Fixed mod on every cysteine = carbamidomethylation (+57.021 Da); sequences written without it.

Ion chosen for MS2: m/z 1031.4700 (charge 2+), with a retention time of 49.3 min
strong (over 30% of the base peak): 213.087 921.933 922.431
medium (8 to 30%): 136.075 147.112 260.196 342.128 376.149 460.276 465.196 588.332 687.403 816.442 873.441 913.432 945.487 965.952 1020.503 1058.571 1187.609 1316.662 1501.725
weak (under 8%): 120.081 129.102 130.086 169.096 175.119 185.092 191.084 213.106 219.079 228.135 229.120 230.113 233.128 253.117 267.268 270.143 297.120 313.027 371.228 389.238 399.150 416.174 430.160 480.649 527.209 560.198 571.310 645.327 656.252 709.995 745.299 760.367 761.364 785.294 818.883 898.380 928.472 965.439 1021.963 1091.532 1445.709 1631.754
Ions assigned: y1 +K (147.11), y2 +L (260.20), y3 +E (389.24), y4 +A (460.28), y5 +Q (588.33), y6 +V (687.40), y7 +E (816.44), y8 +E (945.49), y9 +L (1058.57), y10 +E (1187.61), y11 +E (1316.66), y13 +GQ (1501.73), y16^2 +PDE (921.93), y17^2 +S (965.44), b2 +MS (219.08), b5 +PDE (560.20), y1-H2O (129.10), y1-NH3 (130.09), y3-H2O (371.23), y5-NH3 (571.31), a2 (191.08), precursor-H2O^2 (1021.96), int SP (185.09), int PD (213.09), int VQ (228.14), int PDE (342.13), int PDEG (399.15), int PDEGQ (527.21), int PDEGQE (656.25), y16^2 isotope (922.43)
Leading candidate: MSPDEGQEELEEVQAELK isolated at M+1, probability 90%
Modifications: none
Elemental formula: C85H137N21O36S
Matched intensity: 70%
Bond coverage: 14 of 17
Protein's organism: Homo sapiens
Measured neutral mass: 2060.925 Da (M+1 peak)

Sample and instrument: This one is from Homo sapiens. Digestion was done with trypsin. For these spectra the fragmentation method was HCD.